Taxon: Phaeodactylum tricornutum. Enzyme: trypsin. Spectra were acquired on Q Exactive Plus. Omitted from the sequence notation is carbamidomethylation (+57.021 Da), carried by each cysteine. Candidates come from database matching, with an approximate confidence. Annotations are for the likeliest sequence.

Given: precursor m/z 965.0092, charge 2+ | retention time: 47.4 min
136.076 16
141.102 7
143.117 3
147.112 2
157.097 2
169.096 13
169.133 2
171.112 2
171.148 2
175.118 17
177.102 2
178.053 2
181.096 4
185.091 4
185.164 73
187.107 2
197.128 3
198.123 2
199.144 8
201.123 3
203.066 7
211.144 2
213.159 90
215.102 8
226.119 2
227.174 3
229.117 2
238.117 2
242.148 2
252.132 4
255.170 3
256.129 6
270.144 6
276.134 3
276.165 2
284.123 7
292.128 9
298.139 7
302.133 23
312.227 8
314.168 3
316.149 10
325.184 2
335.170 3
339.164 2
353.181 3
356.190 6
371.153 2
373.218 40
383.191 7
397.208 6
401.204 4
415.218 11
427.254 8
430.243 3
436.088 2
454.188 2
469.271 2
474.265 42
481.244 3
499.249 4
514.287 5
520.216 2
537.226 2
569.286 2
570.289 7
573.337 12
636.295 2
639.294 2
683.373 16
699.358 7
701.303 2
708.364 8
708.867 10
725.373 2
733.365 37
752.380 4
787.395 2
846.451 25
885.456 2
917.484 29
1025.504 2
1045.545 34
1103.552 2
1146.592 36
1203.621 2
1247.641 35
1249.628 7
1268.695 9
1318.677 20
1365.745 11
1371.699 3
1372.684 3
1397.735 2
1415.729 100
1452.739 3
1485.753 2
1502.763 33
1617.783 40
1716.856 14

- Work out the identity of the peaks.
  - y(1) +R, 175.118
- y(2) +T, 276.165
- y(3) +P, 373.218
- y(4) +T, 474.265
- y(5) +V, 573.337
- y(6) +C, 733.365
- y(7) +L, 846.451
- y(8) +A, 917.484
- y(9) +Q, 1045.545
- y(10) +T, 1146.592
- y(11) +T, 1247.641
- y(12) +A, 1318.677
- y(13) +P, 1415.729
- y(13)++, 708.364
- y(14) +S, 1502.763
- y(15) +D, 1617.783
- y(16) +V, 1716.856
- b(2) +IV, 213.159
- b(3) +V, 312.227
- b(4) +D, 427.254
- b(5) +S, 514.287
- y(3)-NH3, 356.190
- y(13)-H2O++, 699.358
- a(2), 185.164
- int. PA-CO, 141.102
- int. SP-CO, 157.097
- int. PA, 169.096
- int. VV-CO, 171.148
- int. SP, 185.091
- int. VD-CO, 187.107
- int. VV, 199.144
- int. VT, 201.123
- int. DS, 203.066
- int. VD, 215.102
- int. SPA-H2O, 238.117
- int. PAT-H2O, 252.132
- int. SPA, 256.129
- int. PAT, 270.144
- int. VDS-H2O, 284.123
- int. VDS, 302.133
- int. VVD, 314.168
- int. DSPA, 371.153
- int. VVDS, 401.204
- int. PATTQ, 499.249
- int. PATTQA, 570.289
- y(13)++ 13C, 708.867

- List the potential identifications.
  IVVDSPATTQALCVTPTR - 99%